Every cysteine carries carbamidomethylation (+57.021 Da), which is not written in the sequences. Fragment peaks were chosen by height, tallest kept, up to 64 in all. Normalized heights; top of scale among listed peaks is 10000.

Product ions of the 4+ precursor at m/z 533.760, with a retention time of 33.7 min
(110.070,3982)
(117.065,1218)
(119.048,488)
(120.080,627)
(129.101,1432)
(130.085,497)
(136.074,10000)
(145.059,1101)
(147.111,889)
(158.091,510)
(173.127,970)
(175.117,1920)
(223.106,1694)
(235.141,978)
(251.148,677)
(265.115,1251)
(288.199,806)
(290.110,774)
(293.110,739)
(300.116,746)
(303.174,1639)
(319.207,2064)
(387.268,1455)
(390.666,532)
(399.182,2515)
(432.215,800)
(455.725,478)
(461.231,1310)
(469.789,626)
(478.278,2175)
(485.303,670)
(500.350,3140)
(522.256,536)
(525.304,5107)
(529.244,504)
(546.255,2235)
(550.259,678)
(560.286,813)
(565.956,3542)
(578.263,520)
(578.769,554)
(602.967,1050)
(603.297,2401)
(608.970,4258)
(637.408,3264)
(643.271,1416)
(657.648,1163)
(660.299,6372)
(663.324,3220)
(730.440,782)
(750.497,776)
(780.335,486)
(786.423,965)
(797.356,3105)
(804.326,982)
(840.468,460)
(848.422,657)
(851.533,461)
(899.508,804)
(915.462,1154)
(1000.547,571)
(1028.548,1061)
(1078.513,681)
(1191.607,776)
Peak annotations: y1 175.117; y3 303.174; y4 432.215; y5 546.255; y6 660.299; y7 797.356; y7++ 399.182; y8++ 455.725; y10++ 578.263; y12+++ 461.231; y15++ 848.422; y15+++ 565.956; y16+++ 608.970; y17+++ 663.324; b2 145.059; y1-NH3 158.091; y6-NH3 643.271; y7-NH3 780.335; y7-NH3++ 390.666; b3-H2O 290.110; a2 117.065; int LH 251.148; int YE-CO 265.115; int YE 293.110; imm H 110.070; imm Y 136.074; y10++ M+1 578.769
Assignment: GSYESARILMNLHNNEAGR [firm]
Mods: none | Formula: C88H142N30O30S | Explained intensity: 56% | Cleavages seen: 12 of 18 | Protein match: Protein Wnt-5a (WNT5A, P41221) | Location: 209-227 | Species: Homo sapiens | Measured neutral mass: 2131.011 Da | Stretches of unproven order: G1-S2, S5-R7, M10-N11, A17-G18

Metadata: The sample analysed here came from Homo sapiens. Protein digestion was performed with trypsin. Fragmented using HCD.